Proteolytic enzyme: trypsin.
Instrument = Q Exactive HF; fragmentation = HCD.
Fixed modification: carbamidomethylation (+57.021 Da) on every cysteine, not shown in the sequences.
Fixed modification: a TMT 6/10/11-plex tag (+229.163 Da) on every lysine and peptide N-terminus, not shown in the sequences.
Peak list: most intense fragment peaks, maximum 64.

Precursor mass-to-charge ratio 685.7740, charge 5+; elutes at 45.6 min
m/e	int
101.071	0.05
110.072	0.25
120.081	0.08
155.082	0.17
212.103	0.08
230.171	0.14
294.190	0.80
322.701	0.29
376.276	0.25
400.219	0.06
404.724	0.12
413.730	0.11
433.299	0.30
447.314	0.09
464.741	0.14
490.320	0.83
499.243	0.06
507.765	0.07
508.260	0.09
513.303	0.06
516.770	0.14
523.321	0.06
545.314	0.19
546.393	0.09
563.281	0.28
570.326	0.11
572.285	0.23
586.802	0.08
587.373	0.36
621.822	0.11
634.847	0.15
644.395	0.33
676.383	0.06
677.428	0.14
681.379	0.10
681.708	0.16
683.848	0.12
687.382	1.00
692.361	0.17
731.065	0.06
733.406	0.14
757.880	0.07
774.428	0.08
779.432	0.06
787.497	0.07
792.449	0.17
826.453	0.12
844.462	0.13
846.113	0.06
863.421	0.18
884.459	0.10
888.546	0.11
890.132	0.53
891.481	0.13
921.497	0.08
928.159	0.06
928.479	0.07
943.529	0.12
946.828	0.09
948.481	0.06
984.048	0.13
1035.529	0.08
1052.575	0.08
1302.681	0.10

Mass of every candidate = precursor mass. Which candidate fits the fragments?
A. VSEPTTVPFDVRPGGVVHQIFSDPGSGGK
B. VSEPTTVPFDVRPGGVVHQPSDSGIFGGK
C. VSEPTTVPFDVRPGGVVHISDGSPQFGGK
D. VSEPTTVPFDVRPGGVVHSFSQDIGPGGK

Candidate D, VSEPTTVPFDVRPGGVVHSFSQDIGPGGK.

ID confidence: 99%
Fragment ions: y(1)+ (376.28), y(2)+ (433.30), y(3)+ (490.32), y(4)+ (587.37), y(4)++ (294.19), y(5)+ (644.40), y(5)++ (322.70), b(3)+ (545.31), b(6)+ (844.46), b(7)+ (943.53), b(10)+ (1302.68), b(12)++ (779.43), b(17)++ (984.05), b(18)++ (1052.58), b(19)+++ (731.07), b(23)+++ (890.13), b(25)+++ (946.83), b(6)-H2O+ (826.45), internal PG (155.08), internal PGG (212.10), imm Q (101.07), imm H (110.07), imm F (120.08), intact tag (230.17)